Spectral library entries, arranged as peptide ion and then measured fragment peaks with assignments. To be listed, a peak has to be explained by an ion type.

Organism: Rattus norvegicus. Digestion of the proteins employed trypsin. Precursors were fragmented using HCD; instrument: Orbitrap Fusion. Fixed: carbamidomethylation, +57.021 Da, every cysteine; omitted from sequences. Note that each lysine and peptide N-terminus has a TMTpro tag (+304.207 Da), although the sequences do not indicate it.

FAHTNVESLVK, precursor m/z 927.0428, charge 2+
305.215 = 64 = whole tag
424.288 = 26 = a1
451.320 = 100 = y1
452.283 = 66 = b1
495.326 = 11 = a2
523.320 = 46 = b2
550.389 = 22 = y2
632.382 = 17 = a3
660.379 = 32 = b3
663.472 = 13 = y3
750.504 = 23 = y4
761.426 = 14 = b4
875.471 = 9 = b5
879.549 = 8 = y5
918.538 = 15 = prec-NH3(2+)
946.543 = 7 = a6
974.537 = 13 = b6
975.542 = 15 = b6 M+1
1092.661 = 9 = y7
1093.663 = 12 = y7 M+1
1103.579 = 11 = b7
1104.580 = 14 = b7 M+1
1172.607 = 8 = b8-H2O
1193.704 = 9 = y8
ID confidence: secure

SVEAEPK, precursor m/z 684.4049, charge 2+
305.214 = 13 = whole tag
364.251 = 4 = a1
392.247 = 25 = b1
451.320 = 9 = y1
463.320 = 5 = a2
473.304 = 3 = b2-H2O
491.315 = 12 = b2
548.372 = 100 = y2
592.362 = 5 = a3
620.357 = 27 = b3
659.405 = 7 = y3-H2O
663.400 = 3 = a4
675.399 = 3 = prec-H2O(2+)
677.415 = 6 = y3
691.394 = 23 = b4
748.452 = 10 = y4
792.442 = 9 = a5
802.426 = 2 = b5-H2O
820.437 = 51 = b5
859.484 = 2 = y5-H2O
877.495 = 7 = y5
917.490 = 2 = b6
976.563 = 5 = y6
ID confidence: secure